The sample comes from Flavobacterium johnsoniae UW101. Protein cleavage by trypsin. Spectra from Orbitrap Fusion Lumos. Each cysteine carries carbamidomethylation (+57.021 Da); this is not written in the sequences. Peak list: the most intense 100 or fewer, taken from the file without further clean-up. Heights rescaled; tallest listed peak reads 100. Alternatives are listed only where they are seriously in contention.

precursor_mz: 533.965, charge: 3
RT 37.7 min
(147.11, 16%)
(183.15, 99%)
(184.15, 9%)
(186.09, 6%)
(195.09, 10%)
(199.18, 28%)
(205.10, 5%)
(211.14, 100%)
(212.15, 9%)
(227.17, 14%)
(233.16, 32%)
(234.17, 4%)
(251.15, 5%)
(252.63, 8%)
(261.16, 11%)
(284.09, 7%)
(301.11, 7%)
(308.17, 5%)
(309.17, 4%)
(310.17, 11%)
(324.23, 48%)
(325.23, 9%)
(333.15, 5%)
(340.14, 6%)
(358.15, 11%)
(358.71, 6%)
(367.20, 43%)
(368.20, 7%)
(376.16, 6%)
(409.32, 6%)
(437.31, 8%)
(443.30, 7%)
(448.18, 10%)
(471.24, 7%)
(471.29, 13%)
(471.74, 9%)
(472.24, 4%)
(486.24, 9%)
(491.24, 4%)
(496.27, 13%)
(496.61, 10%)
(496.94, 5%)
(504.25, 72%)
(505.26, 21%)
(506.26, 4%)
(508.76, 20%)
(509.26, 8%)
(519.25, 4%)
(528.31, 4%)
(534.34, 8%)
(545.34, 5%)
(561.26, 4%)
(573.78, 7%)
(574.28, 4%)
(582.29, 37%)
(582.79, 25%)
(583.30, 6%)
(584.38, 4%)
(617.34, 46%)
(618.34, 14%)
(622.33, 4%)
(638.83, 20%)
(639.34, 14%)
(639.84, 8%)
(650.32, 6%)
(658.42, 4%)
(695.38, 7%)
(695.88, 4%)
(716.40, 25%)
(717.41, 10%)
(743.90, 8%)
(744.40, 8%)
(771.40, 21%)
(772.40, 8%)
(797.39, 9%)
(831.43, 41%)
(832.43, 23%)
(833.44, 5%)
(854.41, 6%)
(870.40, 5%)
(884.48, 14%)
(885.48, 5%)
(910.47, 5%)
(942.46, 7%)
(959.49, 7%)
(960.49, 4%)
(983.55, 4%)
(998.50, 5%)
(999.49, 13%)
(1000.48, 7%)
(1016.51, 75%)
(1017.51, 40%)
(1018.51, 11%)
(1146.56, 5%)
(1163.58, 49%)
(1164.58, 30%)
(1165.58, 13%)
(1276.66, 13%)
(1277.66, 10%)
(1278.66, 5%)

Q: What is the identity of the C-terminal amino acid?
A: Lysine (K)

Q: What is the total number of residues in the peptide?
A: It has 14 residues.

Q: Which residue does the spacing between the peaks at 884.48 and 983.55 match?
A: A gap of 99.07 fits valine (V), residue mass 99.07.

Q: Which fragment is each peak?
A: 147.11 y(1), 310.17 y(2), 367.20 y(3), 504.25 y(4), 252.63 y(4)++, 617.34 y(5), 716.40 y(6), 358.71 y(6)++, 831.43 y(7), 959.49 y(8), 1016.51 y(9), 508.76 y(9)++, 1163.58 y(10), 582.29 y(10)++, 1276.66 y(11), 638.83 y(11)++, 695.38 y(12)++, 743.90 y(13)++, 496.27 y(13)+++, 211.14 b(2), 324.23 b(3), 437.31 b(4), 584.38 b(5), 884.48 b(8), 983.55 b(9), 486.24 y(4)-H2O, 942.46 y(8)-NH3, 471.24 y(8)-H2O++, 471.74 y(8)-NH3++, 998.50 y(9)-H2O, 999.49 y(9)-NH3, 1146.56 y(10)-NH3, 573.78 y(10)-NH3++, 183.15 a(2), 409.32 a(4), 186.09 int. GQ, 195.09 int. HG, 199.18 int. LL-CO, 205.10 int. FG, 227.17 int. LL, 233.16 int. LF-CO, 251.15 int. IH, 261.16 int. LF, 301.11 int. GQD, 308.17 int. IHG, 333.15 int. FGQ, 358.15 int. HGY, 448.18 int. FGQD, 471.29 int. PLLF, 528.31 int. PLLFG, 184.15 a(2) iso1, 212.15 b(2) iso1, 234.17 int. LF-CO iso1, 325.23 b(3) iso1, 368.20 y(3) iso1, 472.24 y(8)-NH3++ iso1, 496.61 y(13)+++ iso1, 496.94 y(13)+++ iso2, 505.26 y(4) iso1, 506.26 y(4) iso2, 509.26 y(9)++ iso1, 574.28 y(10)-NH3++ iso1, 582.79 y(10)++ iso1, 583.30 y(10)++ iso2, 618.34 y(5) iso1, 639.34 y(11)++ iso1, 639.84 y(11)++ iso2, 695.88 y(12)++ iso1, 717.41 y(6) iso1, 744.40 y(13)++ iso1, 832.43 y(7) iso1, 833.44 y(7) iso2, 885.48 b(8) iso1, 960.49 y(8) iso1, 1000.48 y(9)-NH3 iso1, 1017.51 y(9) iso1, 1018.51 y(9) iso2, 1164.58 y(10) iso1, 1165.58 y(10) iso2, 1277.66 y(11) iso1, 1278.66 y(11) iso2

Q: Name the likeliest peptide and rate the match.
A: IPLLFGQDVIHGYK [0.99]